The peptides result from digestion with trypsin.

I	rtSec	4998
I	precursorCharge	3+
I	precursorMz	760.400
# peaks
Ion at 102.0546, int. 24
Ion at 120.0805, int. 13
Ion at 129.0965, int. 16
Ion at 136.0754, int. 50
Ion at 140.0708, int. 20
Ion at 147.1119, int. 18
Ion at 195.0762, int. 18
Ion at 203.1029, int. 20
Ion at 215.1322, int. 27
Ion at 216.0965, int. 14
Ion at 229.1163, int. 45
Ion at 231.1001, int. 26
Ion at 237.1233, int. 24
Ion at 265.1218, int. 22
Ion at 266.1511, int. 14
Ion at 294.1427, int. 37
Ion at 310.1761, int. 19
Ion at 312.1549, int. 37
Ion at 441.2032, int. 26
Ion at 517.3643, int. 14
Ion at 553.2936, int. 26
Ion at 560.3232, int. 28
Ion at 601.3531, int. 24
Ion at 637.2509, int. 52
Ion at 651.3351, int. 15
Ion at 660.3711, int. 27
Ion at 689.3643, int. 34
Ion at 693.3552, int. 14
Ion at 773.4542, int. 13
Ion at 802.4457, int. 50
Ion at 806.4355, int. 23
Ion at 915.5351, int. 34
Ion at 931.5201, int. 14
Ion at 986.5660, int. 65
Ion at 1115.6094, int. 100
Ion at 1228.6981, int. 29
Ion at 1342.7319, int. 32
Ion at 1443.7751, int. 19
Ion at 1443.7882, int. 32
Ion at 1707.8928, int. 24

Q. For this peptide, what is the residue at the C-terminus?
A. Residue: lysine (K).

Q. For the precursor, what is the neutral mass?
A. The m/z less the proton mass (1.00728), all multiplied by 3, is 2278.178 Da.

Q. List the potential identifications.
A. ETVELTYTNIEAILEHIYK
Confidence in the match: 99%
Other possibilities: none found

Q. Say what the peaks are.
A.
102.0546	a1
136.0754	Y immonium
147.1119	y1
203.1029	a2
216.0965	int(TN)
229.1163	int(VE)
231.1001	b2
310.1761	y2
312.1549	b3-H2O
441.2032	b4-H2O
560.3232	y4
689.3643	y5
802.4457	y6
915.5351	y7
986.5660	y8
1115.6094	y9
1228.6981	y10
1342.7319	y11
1443.7882	y12
1707.8928	y14

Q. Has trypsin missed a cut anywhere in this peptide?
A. It has none.

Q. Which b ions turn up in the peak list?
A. b2.

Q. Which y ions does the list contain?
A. y1, y2, y4, y5, y6, y7, y8, y9, y10, y11, y12 and y14.

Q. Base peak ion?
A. The peak at m/z 1115.6094 is y9: the last 9 residues (EAILEHIYK), charge 1+.